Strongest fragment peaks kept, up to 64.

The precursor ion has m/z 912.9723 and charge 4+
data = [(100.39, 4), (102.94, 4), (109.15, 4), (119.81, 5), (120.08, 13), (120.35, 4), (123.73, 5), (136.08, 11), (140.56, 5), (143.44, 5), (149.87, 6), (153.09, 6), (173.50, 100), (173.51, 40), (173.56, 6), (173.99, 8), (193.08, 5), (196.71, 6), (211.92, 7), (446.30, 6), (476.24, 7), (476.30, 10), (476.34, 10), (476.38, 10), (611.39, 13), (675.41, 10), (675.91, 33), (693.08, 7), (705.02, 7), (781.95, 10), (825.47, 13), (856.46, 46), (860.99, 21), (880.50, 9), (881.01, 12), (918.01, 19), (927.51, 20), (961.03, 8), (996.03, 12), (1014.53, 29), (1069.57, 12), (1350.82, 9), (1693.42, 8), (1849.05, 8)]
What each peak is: 856.46: y8, 927.51: y9 +A, 1014.53: y10 +S, 611.39: b5(2+), 1350.82: b6 +E, 675.91: b6(2+), 781.95: b8(2+) +PD, 825.47: b9(2+) +S, 860.99: b10(2+) +A, 918.01: b11(2+) +N, 996.03: b13-H2O(2+), 1069.57: b14-H2O(2+), 120.08: F immonium, 136.08: Y immonium
Suggested sequence: [TMTpro]-K[TMTpro]LELEEPDSANSSFYSTQSAPASQANLR
Confidence: 90%
Mods: a TMTpro tag on the N-terminus and a TMTpro tag on K1; Formula: C145[13C]14H252N38[15N]4O55; Theoretical neutral mass: 3647.8564 Da; Mass error: +1.0 ppm; Intensity explained: 44%; Bond coverage: 9 of 27; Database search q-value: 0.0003; Source protein: Nuclear mitotic apparatus protein 1 (Numa1, E9Q7G0); Protein's organism: Mus musculus; Observed mass: 3647.860 Da

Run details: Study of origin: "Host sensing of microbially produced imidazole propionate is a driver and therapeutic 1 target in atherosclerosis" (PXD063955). The material is from Mus musculus. Protein cleavage by trypsin. MS2 spectra: HCD, acquired on Orbitrap Fusion.